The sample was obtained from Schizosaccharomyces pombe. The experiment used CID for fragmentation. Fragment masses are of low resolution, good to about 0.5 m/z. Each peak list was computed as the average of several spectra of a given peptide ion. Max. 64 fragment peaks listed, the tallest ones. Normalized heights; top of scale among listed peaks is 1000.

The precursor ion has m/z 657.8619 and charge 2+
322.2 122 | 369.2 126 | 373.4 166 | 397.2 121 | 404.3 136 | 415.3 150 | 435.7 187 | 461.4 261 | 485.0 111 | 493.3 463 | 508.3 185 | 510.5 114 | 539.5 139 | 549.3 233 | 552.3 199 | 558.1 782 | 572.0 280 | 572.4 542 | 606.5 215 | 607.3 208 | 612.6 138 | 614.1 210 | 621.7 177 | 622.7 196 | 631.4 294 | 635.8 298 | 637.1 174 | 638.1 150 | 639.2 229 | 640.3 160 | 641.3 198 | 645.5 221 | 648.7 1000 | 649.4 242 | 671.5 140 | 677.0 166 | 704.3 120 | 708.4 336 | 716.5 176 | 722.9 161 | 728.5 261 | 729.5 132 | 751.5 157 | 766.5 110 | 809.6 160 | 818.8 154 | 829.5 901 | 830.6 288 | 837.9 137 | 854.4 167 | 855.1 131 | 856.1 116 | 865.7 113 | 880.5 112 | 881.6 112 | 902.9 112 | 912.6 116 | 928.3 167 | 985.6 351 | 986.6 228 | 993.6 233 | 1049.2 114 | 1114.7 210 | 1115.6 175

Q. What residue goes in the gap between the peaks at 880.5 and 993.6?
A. Measured gap 113.1 versus residue mass 113.1: a match to leucine or isoleucine (L/I).

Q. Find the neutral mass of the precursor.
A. 1313.709 Da, which is the difference m/z − 1.00728 multiplied by 2.

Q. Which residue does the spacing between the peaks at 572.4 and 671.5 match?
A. Taking the difference yields 99.1, in agreement with valine (V), residue mass 99.1.

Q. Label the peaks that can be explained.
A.
* 322.2 = y2 +FR
* 572.4 = y4 +HL
* 671.5 = y5 +V
* 728.5 = y6 +G
* 829.5 = y7 +T
* 415.3 = y7 2+
* 985.6 = y9 +GV
* 493.3 = y9 2+
* 1114.7 = y10 +E
* 558.1 = y10 2+
* 880.5 = b9
* 993.6 = b10 +L
* 369.2 = b4-H2O
* 648.7 = parent-H2O 2+
* 729.5 = y6 isotope
* 830.6 = y7 isotope
* 986.6 = y9 isotope
* 1115.6 = y10 isotope

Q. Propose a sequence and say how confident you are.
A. SIEGVTGVHLFR, probability 99%

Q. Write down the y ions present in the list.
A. y2, y4, y5, y6, y7, y9 and y10.

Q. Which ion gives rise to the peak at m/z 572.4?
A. Peak at m/z 572.4, assigned y4: the last 4 residues (HLFR), charge 1+.

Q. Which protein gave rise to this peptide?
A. Meiotically up-regulated gene 15 protein (mug15, P87054), residues 18 to 29.

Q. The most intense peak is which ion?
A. That's parent-H2O 2+ at m/z 648.7, in other words the whole peptide after loss of water.